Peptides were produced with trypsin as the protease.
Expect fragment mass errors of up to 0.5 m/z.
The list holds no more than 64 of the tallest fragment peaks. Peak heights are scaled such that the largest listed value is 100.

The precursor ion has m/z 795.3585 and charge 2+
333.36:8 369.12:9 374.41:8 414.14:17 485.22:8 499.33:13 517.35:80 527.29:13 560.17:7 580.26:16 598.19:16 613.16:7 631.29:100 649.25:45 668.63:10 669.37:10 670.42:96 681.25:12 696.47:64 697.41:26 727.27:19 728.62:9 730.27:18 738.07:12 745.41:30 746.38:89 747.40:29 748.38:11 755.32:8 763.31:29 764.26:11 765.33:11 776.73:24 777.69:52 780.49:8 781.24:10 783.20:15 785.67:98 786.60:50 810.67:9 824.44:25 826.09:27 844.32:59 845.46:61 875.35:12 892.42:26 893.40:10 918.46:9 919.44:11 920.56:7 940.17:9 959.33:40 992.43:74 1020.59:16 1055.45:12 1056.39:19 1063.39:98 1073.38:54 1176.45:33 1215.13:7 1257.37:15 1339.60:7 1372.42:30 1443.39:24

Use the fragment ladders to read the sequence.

Given a precursor m/z of 795.3585 and a charge of 2+, the neutral mass equals 1588.702 Da.

Stepping through the y ions from the C-terminus, beginning from water plus a proton (19.018):
y(n) 333.36: +314.34 = a mass that would fit K/Q + W
y(n) 517.35: +183.99 = a mass that would fit A + L/I, or P + S
y(n) 631.29: +113.94 = N
y(n) 746.38: +115.09 = D
y(n) 845.46: +99.08 = V
y(n) 992.43: +146.97 = a mass that would fit F, or M(+15.99)
y(n) 1063.39: +70.96 = A
y(n) 1176.45: +113.06 = L/I
y(n) 1339.60: +163.15 = Y
Remainder from the last y ion to MH+: 250.11 = a mass that would fit C + F, or C + M(+15.99), or H + L/I, or S + Y

b ions read from the N-terminal end; the starting point is a proton (1.007):
b(n) 414.14: +413.13 = unidentified residues
b(n) 527.29: +113.15 = L/I
b(n) 598.19: +70.90 = A
b(n) 745.41: +147.22 = a mass that would fit F, or M(+15.99)
b(n) 844.32: +98.91 = V
b(n) 959.33: +115.01 = D
b(n) 1073.38: +114.05 = N
b(n) 1257.37: +183.99 = a mass that would fit A + L/I, or P + S
b(n) 1372.42: +115.05 = D
b(n) 1443.39: +70.97 = A
Gap between the last b ion and the whole peptide (MH+, less water): 128.31 = K/Q

Reading, N- to C-terminus: {250.11}YLA{147.22}VDN{183.99}DA(K/Q) (unresolved stretches are given as masses). Any L could be I.

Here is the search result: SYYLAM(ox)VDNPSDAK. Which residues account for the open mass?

250.11 = SY (calculated 250.095)
147.22 = M(ox) (calculated 147.035)
183.99 = PS (calculated 184.085)
Total: 1588.708 Da calculated, 1588.702 Da from the precursor.

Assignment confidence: confident
Explained peaks: 333.36 -> y3 | 414.14 -> b3 | 499.33 -> a4 or y5-H2O | 517.35 -> y5 | 527.29 -> b4 | 580.26 -> b5-H2O | 598.19 -> b5 | 613.16 -> y6-H2O | 631.29 -> y6 | 670.42 -> y12++ | 727.27 -> b6-H2O | 745.41 -> b6 | 746.38 -> y7 | 747.40 -> y7 isotope | 844.32 -> b7 | 845.46 -> y8 | 959.33 -> b8 | 992.43 -> y9 | 1055.45 -> b9-H2O | 1056.39 -> b9-NH3 | 1063.39 -> y10 | 1073.38 -> b9 | 1176.45 -> y11 | 1257.37 -> b11 | 1339.60 -> y12 | 1372.42 -> b12 | 1443.39 -> b13